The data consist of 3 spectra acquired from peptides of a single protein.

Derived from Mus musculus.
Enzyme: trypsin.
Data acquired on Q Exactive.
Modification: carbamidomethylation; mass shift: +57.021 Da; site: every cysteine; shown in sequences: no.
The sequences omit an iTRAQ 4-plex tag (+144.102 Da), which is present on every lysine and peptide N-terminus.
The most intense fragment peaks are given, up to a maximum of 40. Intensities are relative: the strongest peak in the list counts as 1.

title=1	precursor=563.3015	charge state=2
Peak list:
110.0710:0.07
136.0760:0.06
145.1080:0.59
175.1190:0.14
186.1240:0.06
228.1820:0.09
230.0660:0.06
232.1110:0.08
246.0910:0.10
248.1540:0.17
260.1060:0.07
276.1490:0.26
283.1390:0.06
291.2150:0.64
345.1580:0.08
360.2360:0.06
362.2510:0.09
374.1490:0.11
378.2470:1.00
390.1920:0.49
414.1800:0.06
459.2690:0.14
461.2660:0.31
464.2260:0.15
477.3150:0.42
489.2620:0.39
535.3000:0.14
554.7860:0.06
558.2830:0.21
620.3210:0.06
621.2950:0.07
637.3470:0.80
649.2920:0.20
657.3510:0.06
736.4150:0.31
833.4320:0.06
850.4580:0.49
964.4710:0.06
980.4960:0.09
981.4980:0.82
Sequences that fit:
* MNVCVSK, probability 0.99
What each peak is: y1+ at 291.2150; y2+ at 378.2470; y3+ at 477.3150; y4+ at 637.3470; y5+ at 736.4150; y6+ at 850.4580; b1+ at 276.1490; b2+ at 390.1920; b3+ at 489.2620; b4+ at 649.2920; y2-H2O+ at 360.2360; y4-NH3+ at 620.3210; y6-NH3+ at 833.4320; a1+ at 248.1540; a3+ at 461.2660; a4+ at 621.2950; precursor-NH3++ at 554.7860; internal VC-CO at 232.1110; internal VC at 260.1060; internal NVC at 374.1490; intact tag at 145.1080

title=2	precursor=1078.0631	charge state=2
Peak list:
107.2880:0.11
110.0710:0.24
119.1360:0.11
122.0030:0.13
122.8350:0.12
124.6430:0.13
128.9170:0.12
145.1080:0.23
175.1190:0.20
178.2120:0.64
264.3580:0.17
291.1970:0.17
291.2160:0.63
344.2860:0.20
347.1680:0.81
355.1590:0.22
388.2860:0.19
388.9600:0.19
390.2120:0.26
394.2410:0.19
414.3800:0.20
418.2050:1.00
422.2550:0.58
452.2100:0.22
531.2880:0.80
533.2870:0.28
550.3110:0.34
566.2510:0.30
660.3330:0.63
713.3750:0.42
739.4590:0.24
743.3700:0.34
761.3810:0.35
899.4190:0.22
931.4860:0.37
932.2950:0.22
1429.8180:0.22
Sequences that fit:
* SDALETLGFLNHYQMK, probability 0.99
What each peak is: y1+ at 291.2160; y2+ at 422.2550; y3+ at 550.3110; y4+ at 713.3750; b2+ at 347.1680; b3+ at 418.2050; b4+ at 531.2880; b5+ at 660.3330; b6+ at 761.3810; b8+ at 931.4860; y3-NH3+ at 533.2870; b6-H2O+ at 743.3700; a3+ at 390.2120; H immonium at 110.0710; intact tag at 145.1080

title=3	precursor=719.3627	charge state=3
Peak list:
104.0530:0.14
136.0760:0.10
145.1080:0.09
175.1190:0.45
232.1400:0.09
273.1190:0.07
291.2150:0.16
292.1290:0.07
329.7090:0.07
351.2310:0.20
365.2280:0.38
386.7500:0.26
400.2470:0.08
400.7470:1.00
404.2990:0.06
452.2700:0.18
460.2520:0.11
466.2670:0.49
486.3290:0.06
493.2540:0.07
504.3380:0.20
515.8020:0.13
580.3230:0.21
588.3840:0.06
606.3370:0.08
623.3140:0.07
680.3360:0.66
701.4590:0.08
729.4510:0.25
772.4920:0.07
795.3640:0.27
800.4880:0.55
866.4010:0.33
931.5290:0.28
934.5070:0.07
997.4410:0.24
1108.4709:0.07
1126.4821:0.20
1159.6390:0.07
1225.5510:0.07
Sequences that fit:
* SKPGAAMVEMADGYAVDR, probability 0.99
What each peak is: y1+ at 175.1190; y4+ at 460.2520; y5+ at 623.3140; y6+ at 680.3360; y7+ at 795.3640; y8+ at 866.4010; y9+ at 997.4410; y10+ at 1126.4821; y11+ at 1225.5510; b1+ at 232.1400; b2+ at 504.3380; b4++ at 329.7090; b5+ at 729.4510; b5++ at 365.2280; b6+ at 800.4880; b6++ at 400.7470; b7+ at 931.5290; b7++ at 466.2670; b8++ at 515.8020; b9+ at 1159.6390; b9++ at 580.3230; y2-NH3+ at 273.1190; y10-H2O+ at 1108.4709; b2-H2O+ at 486.3290; a5+ at 701.4590; a6+ at 772.4920; internal GYA at 292.1290; M immonium at 104.0530; Y immonium at 136.0760; intact tag at 145.1080

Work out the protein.
Heterogeneous nuclear ribonucleoprotein L (Hnrnpl, Q8R081).

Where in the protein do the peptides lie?
SKPGAAMVEMADGYAVDR (414-431), MNVCVSK (446-452), SDALETLGFLNHYQMK (550-565).

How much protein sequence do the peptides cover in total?
Coverage by residue: 41 of 586 (7%).